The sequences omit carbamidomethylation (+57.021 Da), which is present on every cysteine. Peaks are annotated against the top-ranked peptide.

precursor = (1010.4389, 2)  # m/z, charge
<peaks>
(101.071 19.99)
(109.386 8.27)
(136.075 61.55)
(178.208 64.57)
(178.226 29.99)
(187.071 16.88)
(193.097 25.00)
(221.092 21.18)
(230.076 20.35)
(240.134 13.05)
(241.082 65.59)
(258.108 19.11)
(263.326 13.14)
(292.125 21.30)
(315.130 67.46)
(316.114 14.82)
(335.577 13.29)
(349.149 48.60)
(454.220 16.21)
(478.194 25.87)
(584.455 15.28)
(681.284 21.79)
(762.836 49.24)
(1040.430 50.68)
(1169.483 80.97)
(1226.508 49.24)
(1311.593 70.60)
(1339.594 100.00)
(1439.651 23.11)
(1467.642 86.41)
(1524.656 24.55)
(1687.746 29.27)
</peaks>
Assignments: y6 (681.284), b2 +ND (230.076), b8 (1040.430), b9 +E (1169.483), b10 +G (1226.508), b11 +L (1339.594), b12 +Q (1467.642), b13 +G (1524.656), b13²⁺ (762.836), b14 +Y (1687.746), y2-H2O (187.071), y3-H2O (315.130), y3-NH3 (316.114), y4-H2O (478.194), a11 (1311.593), a12 (1439.651), int(GY-CO) (193.097), int(GY) (221.092), int(QE) (258.108), int(YQ) (292.125), int(QGY) (349.149), imm(Q) (101.071), imm(Y) (136.075)
Candidates, best first:
  NDSEYRQFEGLQGYQEG (confident, 99%)
Elemental formula: C86H122N24O33; Calculated monoisotopic mass: 2018.8606 Da; Error: +1.3 ppm; Share of listed intensity explained: 80%; Cleavages seen: 8 of 16; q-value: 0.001; Observed mass: 2018.863 Da; Residues the ladder does not order: N1-D2, S3-F8, Q15-G17

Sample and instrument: Experimental condition: run type: standard; material: synthetic tryptic peptide pool. Spectra from Orbitrap Fusion ETD, fragmentation method HCD. Origin: chemical peptide synthesis.